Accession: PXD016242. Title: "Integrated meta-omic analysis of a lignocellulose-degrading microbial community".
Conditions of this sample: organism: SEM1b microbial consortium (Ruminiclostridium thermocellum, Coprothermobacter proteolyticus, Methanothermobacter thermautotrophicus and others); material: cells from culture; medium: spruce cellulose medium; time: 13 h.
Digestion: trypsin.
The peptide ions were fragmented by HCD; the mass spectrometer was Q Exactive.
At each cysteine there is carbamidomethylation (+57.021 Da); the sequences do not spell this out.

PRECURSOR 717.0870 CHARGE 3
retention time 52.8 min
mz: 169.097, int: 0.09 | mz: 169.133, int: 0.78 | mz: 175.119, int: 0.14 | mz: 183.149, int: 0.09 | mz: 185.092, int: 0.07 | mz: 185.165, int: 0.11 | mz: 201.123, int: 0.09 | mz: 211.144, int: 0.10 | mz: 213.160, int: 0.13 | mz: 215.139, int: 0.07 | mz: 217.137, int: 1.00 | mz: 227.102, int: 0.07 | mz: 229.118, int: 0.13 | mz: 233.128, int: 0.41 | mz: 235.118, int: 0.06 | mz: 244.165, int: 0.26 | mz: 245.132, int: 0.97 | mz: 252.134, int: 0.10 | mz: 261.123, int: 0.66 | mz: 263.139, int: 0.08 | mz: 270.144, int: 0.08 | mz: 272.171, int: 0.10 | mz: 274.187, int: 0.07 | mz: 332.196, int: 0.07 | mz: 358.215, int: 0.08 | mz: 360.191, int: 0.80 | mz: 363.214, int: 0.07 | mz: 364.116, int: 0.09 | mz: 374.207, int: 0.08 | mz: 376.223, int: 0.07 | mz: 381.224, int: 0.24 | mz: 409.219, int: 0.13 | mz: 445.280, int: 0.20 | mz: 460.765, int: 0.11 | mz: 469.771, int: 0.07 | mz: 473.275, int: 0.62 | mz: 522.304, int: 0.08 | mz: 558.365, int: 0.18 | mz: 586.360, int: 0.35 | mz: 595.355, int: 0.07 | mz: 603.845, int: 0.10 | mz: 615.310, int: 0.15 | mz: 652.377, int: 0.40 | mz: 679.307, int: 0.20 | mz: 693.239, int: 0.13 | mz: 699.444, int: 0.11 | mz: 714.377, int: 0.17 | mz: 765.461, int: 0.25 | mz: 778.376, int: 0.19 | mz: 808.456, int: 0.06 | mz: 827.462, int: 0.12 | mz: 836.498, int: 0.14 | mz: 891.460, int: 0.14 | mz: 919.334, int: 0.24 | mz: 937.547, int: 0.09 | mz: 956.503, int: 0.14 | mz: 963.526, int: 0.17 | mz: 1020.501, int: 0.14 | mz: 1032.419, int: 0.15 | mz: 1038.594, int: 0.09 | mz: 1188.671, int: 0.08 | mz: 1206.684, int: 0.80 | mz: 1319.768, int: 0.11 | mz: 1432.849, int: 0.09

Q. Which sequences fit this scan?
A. LMLPYVLLPATTALGTIHPK (secure, 99%)

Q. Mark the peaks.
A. {"217.137": "a2", "245.132": "b2", "1206.684": "y12", "360.191": "int. PYV", "473.275": "int. LPYV", "652.377": "y6", "586.360": "int. PYVLL", "244.165": "y2", "765.461": "y7", "381.224": "y3", "836.498": "y8", "409.219": "int. GTIH", "460.765": "y9-NH3(2+)", "1319.768": "y13", "603.845": "y12(2+)", "252.134": "int. PAT-H2O", "1038.594": "y10", "1432.849": "y14", "937.547": "y9", "374.207": "int. LPY", "270.144": "int. PAT", "358.215": "b3", "1188.671": "y12-H2O", "595.355": "y5", "363.214": "y3-H2O", "376.223": "int. YVL"}
Looks chimeric with: TDM(+15.99)VDDPELVELVEM(+15.99)EVR, charge 3, m/z 717.67; its peaks: y1 175.119, y2 274.187, b3 364.116, y5 679.307, b6 693.239, y6 778.376, y7 891.460, b8 919.334, y8 1020.501, b9 1032.419